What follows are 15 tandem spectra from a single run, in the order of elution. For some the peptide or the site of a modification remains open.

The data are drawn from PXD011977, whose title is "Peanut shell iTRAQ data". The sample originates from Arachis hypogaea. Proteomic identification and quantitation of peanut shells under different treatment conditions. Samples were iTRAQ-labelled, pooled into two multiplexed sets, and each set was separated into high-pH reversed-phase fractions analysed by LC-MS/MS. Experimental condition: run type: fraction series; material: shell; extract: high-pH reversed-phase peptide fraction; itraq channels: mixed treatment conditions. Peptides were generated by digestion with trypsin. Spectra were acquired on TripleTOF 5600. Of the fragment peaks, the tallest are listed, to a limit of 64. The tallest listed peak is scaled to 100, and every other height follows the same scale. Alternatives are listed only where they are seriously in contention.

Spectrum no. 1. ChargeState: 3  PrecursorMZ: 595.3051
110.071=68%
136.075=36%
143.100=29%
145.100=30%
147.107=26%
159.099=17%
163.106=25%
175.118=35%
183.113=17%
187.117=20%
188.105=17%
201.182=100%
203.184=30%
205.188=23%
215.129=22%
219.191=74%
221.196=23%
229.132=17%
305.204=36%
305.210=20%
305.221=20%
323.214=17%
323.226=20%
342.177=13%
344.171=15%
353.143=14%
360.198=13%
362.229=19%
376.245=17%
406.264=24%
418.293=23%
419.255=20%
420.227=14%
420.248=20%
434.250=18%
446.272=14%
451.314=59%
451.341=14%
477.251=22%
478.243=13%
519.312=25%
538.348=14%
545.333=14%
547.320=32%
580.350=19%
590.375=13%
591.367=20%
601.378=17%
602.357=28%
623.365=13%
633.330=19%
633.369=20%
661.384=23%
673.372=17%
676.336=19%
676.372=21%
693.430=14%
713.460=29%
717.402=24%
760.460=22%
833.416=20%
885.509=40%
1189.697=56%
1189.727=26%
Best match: (+304.21)-NQEFQC(+57.02)AGVALSR (70%) / anything else (30%)
Observed mass: 1782.893 Da
Labelled peaks: {"y1": 175.12, "y4-NH3^2+": 215.13, "intact tag": 305.21, "b1": 419.26, "y4": 446.27, "a2": 519.31, "y5": 545.33, "b2": 547.32, "y6": 602.36, "y8": 833.42}

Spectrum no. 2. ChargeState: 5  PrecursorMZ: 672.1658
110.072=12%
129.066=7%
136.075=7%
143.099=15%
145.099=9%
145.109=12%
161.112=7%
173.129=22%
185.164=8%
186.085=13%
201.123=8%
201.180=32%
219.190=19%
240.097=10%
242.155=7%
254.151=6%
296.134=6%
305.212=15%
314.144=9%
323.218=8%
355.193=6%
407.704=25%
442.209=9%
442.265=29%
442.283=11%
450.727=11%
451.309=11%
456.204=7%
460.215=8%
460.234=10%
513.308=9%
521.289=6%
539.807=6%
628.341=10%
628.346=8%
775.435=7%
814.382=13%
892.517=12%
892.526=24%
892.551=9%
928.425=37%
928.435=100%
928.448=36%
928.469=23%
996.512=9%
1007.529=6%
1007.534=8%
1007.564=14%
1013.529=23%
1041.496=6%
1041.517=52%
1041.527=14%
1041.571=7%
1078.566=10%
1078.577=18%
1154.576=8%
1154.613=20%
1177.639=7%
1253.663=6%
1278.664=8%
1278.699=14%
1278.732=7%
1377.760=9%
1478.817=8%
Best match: (+304.21)-HADADNILVIQQGQATVTVAN(+0.98)GNNRK(+304.21) (98%)
Mods: an iTRAQ 8-plex tag on the N-terminus, deamidation on N21 and an iTRAQ 8-plex tag on K26 | Explained intensity: 35% | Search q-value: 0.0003 | Observed mass: 3355.793 Da
Labelled peaks: {"Imm-H": 110.07, "intact tag": 305.21, "QQG internal": 314.14, "b5^2+": 407.70, "b1": 442.27, "b6-NH3^2+": 456.20, "b2": 513.31, "y7^2+": 539.81, "b3": 628.34, "y12^2+": 775.44, "y5": 892.53, "b6": 928.45, "y6": 1007.56, "a7": 1013.53, "b7": 1041.53, "y7": 1078.58, "b8": 1154.61, "y8": 1177.64, "b9": 1253.66, "y9": 1278.70, "y10": 1377.76, "y11": 1478.82}

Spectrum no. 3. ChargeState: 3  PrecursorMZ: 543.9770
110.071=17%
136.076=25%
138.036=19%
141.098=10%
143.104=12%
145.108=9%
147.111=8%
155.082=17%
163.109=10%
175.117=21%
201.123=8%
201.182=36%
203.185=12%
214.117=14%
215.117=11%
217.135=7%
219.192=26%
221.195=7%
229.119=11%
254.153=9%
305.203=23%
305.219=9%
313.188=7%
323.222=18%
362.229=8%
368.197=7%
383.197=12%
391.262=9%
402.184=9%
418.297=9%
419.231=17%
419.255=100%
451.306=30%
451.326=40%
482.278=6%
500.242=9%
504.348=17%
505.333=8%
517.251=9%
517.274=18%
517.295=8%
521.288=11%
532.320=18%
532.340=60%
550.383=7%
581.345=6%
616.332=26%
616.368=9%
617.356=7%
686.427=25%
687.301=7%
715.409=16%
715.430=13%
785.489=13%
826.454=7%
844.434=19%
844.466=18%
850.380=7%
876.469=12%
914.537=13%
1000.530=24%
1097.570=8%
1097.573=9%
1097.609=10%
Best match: (+304.21)-NIPGVEVVNVER selected as M+1 (99%)
Mods: an iTRAQ 8-plex tag on the N-terminus | Explained intensity: 40% | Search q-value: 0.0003 | Observed mass: 1628.909 Da (M+1 peak)
Labelled peaks: {"y1": 175.12, "PGV internal": 254.15, "VVN internal": 313.19, "a1": 391.26, "b1": 419.26, "y4-NH3": 500.24, "a2": 504.35, "y4": 517.27, "b2": 532.34, "y5": 616.33, "b4": 686.43, "y6": 715.41, "b5": 785.49, "y7-H2O": 826.45, "y7": 844.47, "b6": 914.54, "y9": 1000.53, "y10": 1097.61}

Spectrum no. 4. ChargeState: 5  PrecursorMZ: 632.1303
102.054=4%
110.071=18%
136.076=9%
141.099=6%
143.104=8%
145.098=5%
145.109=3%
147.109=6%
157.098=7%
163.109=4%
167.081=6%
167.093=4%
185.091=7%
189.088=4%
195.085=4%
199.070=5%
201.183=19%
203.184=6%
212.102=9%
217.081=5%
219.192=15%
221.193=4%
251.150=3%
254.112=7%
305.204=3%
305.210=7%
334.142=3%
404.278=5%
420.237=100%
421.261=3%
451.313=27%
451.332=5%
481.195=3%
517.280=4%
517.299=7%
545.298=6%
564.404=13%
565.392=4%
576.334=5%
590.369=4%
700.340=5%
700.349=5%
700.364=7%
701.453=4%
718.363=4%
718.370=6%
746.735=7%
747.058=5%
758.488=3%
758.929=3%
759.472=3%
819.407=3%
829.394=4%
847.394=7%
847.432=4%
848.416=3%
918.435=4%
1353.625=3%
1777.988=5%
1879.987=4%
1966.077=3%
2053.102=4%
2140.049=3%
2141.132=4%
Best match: (+304.21)-DPNSEAPSSSTYVPRDEIFGHLK(+304.21) selected as M+2 (99%)
Mods: an iTRAQ 8-plex tag on the N-terminus and an iTRAQ 8-plex tag on K23 | Explained intensity: 61% | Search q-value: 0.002 | Observed mass: 3155.615 Da (M+2 peak)
Labelled peaks: {"Imm-E": 102.05, "Imm-H": 110.07, "Imm-Y": 136.08, "PS-CO internal": 157.10, "PS-H2O internal": 167.08, "GH-CO internal": 167.09, "PS internal": 185.09, "ST internal": 189.09, "GH internal": 195.09, "SE-H2O internal": 199.07, "PN internal": 212.10, "SE internal": 217.08, "HL internal": 251.15, "intact tag": 305.21, "b1": 420.24, "y1": 451.31, "b2": 517.30, "y2": 564.40, "b4-H2O": 700.36, "y3": 701.45, "b4": 718.37, "y4": 758.49, "b5-H2O": 829.39, "b5": 847.39, "b6": 918.44, "y12": 1777.99, "y14": 1966.08, "y15": 2053.10}

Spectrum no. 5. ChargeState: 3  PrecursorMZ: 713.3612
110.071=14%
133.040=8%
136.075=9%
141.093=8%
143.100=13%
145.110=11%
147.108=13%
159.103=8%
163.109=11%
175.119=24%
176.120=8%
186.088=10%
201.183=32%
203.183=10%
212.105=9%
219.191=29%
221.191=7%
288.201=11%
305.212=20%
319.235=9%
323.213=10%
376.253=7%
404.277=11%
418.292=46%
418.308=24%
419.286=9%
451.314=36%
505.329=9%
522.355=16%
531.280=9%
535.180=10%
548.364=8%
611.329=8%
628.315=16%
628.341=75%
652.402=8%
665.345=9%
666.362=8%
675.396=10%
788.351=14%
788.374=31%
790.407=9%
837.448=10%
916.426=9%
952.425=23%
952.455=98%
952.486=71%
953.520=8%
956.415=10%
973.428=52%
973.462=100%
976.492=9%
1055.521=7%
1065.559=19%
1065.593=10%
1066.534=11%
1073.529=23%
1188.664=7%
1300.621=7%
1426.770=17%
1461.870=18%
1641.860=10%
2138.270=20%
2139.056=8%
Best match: (+304.21)-ISC(+57.02)TADIVGQC(+57.02)PNELR selected as M+1 (99%)
Mods: an iTRAQ 8-plex tag on the N-terminus, carbamidomethylation on C3 and carbamidomethylation on C11 | Explained intensity: 38% | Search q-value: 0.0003 | Observed mass: 2137.062 Da (M+1 peak)
Labelled peaks: {"y1": 175.12, "y2": 288.20, "intact tag": 305.21, "b1": 418.29, "b2": 505.33, "y4": 531.28, "y5": 628.34, "y6": 788.37, "b5": 837.45, "y7": 916.43, "b6": 952.49, "y8-NH3": 956.42, "y8": 973.46, "b7": 1065.56, "y11": 1300.62}

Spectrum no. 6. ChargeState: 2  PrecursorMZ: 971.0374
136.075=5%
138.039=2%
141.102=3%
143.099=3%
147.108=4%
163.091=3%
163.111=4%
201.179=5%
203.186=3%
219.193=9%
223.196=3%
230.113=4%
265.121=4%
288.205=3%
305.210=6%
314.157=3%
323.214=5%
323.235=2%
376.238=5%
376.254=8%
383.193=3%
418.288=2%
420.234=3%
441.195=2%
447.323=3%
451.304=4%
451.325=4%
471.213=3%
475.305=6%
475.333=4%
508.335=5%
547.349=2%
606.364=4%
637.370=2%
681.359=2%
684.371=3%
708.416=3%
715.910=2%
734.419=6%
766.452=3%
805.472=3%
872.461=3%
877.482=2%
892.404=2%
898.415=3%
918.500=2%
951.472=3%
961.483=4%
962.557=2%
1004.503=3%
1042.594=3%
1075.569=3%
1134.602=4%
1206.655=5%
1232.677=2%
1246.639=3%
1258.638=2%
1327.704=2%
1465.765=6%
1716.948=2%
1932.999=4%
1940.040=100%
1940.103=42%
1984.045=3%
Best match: (+304.21)-AVMQAAQEVAEGK(+304.21) selected as M+1 (85%) / anything else (15%)
Mods: an iTRAQ 8-plex tag on the N-terminus and an iTRAQ 8-plex tag on K13 | Explained intensity: 14% | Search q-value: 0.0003 | Observed mass: 1940.060 Da (M+1 peak)
Labelled peaks: {"b1": 376.25, "a2": 447.32, "y1": 451.33, "y2": 508.34, "b3": 606.36, "y3": 637.37, "y4": 708.42, "b4": 734.42, "y9": 1206.66, "b9": 1232.68, "y11": 1465.77}

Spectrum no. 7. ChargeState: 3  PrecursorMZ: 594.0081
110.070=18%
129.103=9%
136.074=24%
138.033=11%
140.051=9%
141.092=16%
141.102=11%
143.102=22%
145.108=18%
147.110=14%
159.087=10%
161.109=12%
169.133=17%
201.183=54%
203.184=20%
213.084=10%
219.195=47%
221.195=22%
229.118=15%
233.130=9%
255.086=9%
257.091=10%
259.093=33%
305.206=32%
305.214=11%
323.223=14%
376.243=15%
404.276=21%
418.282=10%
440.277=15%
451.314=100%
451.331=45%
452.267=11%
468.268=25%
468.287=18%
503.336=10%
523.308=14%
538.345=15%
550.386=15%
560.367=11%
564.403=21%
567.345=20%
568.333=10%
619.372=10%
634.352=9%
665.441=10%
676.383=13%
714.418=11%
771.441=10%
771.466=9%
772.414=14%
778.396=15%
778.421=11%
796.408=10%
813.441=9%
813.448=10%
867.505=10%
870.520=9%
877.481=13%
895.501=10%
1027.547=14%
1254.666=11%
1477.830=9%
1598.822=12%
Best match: (+304.21)-YVFGVEDTLK(+304.21) selected as M+1 (99%)
Mods: an iTRAQ 8-plex tag on the N-terminus and an iTRAQ 8-plex tag on K10 | Explained intensity: 23% | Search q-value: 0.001 | Observed mass: 1779.002 Da (M+1 peak)
Labelled peaks: {"Imm-Y": 136.07, "intact tag": 305.21, "a1": 440.28, "y1": 451.31, "b1": 468.27, "y2": 564.40, "b2": 567.35, "y3": 665.44, "b3": 714.42, "b4": 771.44}

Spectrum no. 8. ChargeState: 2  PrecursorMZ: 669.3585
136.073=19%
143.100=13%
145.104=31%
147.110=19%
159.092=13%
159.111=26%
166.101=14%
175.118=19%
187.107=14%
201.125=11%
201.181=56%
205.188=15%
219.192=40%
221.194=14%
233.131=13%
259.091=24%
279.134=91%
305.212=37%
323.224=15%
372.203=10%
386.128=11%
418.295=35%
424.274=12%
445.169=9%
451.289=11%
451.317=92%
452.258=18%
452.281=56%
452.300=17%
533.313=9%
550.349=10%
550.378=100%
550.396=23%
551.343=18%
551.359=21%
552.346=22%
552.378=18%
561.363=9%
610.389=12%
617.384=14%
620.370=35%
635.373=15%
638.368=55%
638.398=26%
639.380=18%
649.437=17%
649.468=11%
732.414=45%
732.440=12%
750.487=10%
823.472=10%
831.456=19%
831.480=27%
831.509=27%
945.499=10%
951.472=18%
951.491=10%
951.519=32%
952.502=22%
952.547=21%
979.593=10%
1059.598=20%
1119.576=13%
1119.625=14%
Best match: (+304.21)-IAGADVPMPY (95%)
Mods: an iTRAQ 8-plex tag on the N-terminus | Explained intensity: 19% | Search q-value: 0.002 | Observed mass: 1336.702 Da
Labelled peaks: {"Imm-Y": 136.07, "y2": 279.13, "intact tag": 305.21, "b1": 418.30, "b4": 617.38, "b5": 732.41, "b6": 831.48, "b8": 1059.60}

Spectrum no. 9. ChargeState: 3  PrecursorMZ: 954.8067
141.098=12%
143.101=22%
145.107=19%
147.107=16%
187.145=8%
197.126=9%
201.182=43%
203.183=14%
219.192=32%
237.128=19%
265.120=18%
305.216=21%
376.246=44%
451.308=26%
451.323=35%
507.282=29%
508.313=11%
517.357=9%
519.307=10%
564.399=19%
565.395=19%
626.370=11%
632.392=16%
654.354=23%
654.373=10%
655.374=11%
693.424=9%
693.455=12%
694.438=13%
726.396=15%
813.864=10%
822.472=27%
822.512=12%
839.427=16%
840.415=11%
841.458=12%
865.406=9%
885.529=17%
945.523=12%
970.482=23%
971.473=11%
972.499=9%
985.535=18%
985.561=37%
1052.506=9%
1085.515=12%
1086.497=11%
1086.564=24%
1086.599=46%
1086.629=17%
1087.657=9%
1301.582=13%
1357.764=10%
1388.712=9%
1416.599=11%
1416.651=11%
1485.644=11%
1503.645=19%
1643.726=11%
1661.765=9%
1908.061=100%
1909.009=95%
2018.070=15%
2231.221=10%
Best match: (+304.21)-AMFANMDTDNSGTITYEELK(+304.21) selected as M+3 (55%) / (+304.21)-AMFANMDTDN(+0.98)SGTITYEELK(+304.21) selected as M+2 (40%)
The extra dalton could be deamidation or an isotope peak.
Observed mass: 2861.398 Da (M+3 peak)
Labelled peaks (first sequence): {"intact tag": 305.22, "b1": 376.25, "y1": 451.32, "b2": 507.28, "y2": 564.40, "a3": 626.37, "b3": 654.35, "y3": 693.46, "y4": 822.47, "b5": 839.43, "b6": 970.48, "y5": 985.56, "b7": 1085.52, "y6": 1086.60, "b9": 1301.58, "y9": 1357.76, "b11-NH3": 1485.64, "b13-NH3": 1643.73}

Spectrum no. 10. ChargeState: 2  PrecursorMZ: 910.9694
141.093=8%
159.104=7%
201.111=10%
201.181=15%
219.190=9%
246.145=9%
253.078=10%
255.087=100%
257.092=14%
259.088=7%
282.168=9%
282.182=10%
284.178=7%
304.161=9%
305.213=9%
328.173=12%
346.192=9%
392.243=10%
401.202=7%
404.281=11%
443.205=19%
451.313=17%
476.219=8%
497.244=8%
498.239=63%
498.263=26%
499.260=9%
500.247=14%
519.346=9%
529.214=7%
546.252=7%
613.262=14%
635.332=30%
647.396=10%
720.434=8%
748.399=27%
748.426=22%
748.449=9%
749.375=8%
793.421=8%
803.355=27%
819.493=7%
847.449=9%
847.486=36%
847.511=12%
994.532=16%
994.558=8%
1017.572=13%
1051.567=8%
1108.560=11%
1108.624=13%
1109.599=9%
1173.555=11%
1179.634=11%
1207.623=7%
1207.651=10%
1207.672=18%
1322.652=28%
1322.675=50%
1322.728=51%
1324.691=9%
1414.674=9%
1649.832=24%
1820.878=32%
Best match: (+304.21)-TLQAALDWAC(+57.02)GPGR selected as M+1 (45%) / anything else (55%)
Observed mass: 1819.924 Da (M+1 peak)
Labelled peaks: {"intact tag": 305.21, "b2": 519.35, "y5-NH3": 529.21, "y5": 546.25, "b3": 647.40, "y7": 803.36, "b7": 1017.57, "y11": 1173.56, "y13": 1414.67}

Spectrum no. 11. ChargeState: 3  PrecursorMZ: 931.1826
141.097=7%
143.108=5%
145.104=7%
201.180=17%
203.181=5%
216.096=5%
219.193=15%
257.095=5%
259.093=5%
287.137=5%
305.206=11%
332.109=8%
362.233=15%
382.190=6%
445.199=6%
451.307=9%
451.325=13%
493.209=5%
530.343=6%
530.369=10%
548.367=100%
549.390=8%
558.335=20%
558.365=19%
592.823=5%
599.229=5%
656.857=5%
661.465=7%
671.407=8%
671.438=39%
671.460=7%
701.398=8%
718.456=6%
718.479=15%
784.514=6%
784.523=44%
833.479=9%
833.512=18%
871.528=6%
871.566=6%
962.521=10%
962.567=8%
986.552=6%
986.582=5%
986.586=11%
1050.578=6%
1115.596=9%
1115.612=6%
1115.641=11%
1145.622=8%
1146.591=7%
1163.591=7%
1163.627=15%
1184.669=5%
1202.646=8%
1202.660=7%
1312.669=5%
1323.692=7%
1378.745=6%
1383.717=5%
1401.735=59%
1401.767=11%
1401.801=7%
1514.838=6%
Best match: (+304.21)-GPVLLSDESQALLNSEN(+0.98)GLPK(+304.21) selected as M+1 (90%)
Mods: an iTRAQ 8-plex tag on the N-terminus, deamidation on N17 and an iTRAQ 8-plex tag on K21 | Explained intensity: 51% | Observed mass: 2790.526 Da (M+1 peak)
Labelled peaks: {"SQ internal": 216.10, "SQA internal": 287.14, "SDE internal": 332.11, "b1": 362.23, "y1": 451.33, "a3": 530.37, "y2": 548.37, "b3": 558.37, "y3": 661.47, "b4": 671.44, "y4": 718.48, "b5": 784.52, "y5": 833.51, "b6": 871.57, "b7": 986.58, "b8": 1115.61, "y8-H2O": 1145.62, "y8-NH3": 1146.59, "y8": 1163.63, "b9-H2O": 1184.67, "b9": 1202.66, "b11-H2O": 1383.72, "b11": 1401.77, "b12": 1514.84}

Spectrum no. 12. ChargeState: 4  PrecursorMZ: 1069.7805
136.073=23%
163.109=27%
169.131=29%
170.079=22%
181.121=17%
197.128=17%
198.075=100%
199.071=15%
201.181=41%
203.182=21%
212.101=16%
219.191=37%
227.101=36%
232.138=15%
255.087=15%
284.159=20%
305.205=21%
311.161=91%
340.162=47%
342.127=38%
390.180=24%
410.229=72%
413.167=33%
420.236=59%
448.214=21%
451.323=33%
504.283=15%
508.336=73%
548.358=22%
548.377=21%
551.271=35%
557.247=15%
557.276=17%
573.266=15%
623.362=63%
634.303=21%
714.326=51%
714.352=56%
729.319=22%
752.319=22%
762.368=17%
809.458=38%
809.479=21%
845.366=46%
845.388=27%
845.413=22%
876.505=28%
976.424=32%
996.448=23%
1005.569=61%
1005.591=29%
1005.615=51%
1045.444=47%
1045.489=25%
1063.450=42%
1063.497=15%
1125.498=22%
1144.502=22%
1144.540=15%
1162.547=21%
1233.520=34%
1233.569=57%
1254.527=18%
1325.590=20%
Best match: (+304.21)-DMYMMSVAPEDAPNQPEYVEIGIESGLPVSVN(+0.98)GK(+304.21) (90%)
Mods: an iTRAQ 8-plex tag on the N-terminus, deamidation on N32 and an iTRAQ 8-plex tag on K34 | Explained intensity: 39% | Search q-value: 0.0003 | Observed mass: 4275.093 Da
Labelled peaks: {"Imm-Y": 136.07, "PVS internal": 284.16, "PNQ internal": 340.16, "PED internal": 342.13, "APED internal": 413.17, "b1": 420.24, "y1": 451.32, "y2": 508.34, "b2": 551.27, "y3": 623.36, "b3": 714.35, "PNQPEY internal": 729.32, "y5": 809.46, "b4": 845.39, "b5": 976.42, "y7": 1005.59, "b6-H2O": 1045.44, "b6": 1063.45, "b7-H2O": 1144.50, "b7": 1162.55, "b8": 1233.57}

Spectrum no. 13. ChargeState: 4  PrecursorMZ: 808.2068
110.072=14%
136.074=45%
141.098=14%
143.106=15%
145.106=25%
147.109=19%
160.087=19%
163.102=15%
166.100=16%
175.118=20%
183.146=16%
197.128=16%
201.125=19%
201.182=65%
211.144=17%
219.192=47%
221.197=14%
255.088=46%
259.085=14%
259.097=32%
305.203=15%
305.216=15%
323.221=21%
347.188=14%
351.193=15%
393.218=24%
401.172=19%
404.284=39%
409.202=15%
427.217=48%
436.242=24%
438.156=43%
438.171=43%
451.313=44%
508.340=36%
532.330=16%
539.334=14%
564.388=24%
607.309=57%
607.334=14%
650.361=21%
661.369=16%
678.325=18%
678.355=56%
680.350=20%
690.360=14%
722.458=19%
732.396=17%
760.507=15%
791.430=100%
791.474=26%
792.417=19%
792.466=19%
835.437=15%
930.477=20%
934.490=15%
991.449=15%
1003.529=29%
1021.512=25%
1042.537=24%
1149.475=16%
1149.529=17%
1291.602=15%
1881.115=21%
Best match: (+304.21)-MGNALPLTDMPLGTAIHNIEITLGK(+304.21) selected as M+1 (85%) / anything else (15%)
Mods: an iTRAQ 8-plex tag on the N-terminus and an iTRAQ 8-plex tag on K25 | Explained intensity: 27% | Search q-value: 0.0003 | Observed mass: 3228.798 Da (M+1 peak)
Labelled peaks: {"Imm-H": 110.07, "PLTD internal": 427.22, "b1": 436.24, "y1": 451.31, "y2": 508.34, "y7^2+": 539.33, "b3": 607.31, "b4": 678.36, "y4": 722.46, "b5": 791.43, "y15": 1881.12}

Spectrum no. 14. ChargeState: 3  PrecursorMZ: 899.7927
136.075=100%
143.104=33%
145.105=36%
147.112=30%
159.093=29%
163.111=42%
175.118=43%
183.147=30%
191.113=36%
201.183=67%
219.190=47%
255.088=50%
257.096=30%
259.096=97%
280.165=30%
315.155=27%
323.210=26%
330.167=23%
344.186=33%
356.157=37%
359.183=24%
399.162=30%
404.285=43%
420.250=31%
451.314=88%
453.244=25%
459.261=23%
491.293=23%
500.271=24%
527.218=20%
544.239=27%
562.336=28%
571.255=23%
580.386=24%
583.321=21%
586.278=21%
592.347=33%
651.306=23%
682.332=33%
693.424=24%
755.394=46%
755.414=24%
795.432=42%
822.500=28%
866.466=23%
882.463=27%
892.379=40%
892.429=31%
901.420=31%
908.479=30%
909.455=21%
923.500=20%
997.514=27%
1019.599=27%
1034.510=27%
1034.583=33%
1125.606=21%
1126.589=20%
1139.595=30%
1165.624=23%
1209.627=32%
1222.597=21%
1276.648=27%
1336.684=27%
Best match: (+304.21)-ASEYPLSIVLVGVGDGPWDMMR selected as M+1 (55%) / anything else (45%)
Observed mass: 2696.356 Da (M+1 peak)
Labelled peaks: {"Imm-Y": 136.08, "Imm-W": 159.09, "y1": 175.12, "b4": 755.39, "y7": 892.38, "b8": 1165.62}

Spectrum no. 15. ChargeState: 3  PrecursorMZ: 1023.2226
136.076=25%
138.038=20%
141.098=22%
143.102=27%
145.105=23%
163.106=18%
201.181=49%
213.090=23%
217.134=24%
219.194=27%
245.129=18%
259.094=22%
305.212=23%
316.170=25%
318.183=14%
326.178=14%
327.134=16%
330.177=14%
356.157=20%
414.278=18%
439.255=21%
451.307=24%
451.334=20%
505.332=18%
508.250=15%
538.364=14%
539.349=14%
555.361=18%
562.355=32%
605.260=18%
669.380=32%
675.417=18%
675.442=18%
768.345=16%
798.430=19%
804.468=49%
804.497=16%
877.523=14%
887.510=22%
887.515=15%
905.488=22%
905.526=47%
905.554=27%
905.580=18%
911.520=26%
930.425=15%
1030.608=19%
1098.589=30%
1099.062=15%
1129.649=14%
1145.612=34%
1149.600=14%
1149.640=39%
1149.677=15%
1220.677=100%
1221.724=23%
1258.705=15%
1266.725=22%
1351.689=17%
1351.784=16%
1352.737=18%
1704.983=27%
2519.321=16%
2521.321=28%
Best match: (+304.21)-SLGLETPFAMIAGSELFSLEMSK(+304.21) selected as M+1 (99%)
Mods: an iTRAQ 8-plex tag on the N-terminus and an iTRAQ 8-plex tag on K23 | Explained intensity: 34% | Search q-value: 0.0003 | Observed mass: 3066.646 Da (M+1 peak)
Labelled peaks: {"intact tag": 305.21, "AMI internal": 316.17, "b2": 505.33, "b3": 562.36, "y3": 669.38, "b4": 675.44, "y4": 798.43, "b5": 804.47, "a6": 877.52, "b6-H2O": 887.52, "b6": 905.53, "y5": 911.52, "y7": 1145.61, "b8": 1149.64, "b9": 1220.68, "y8": 1258.71}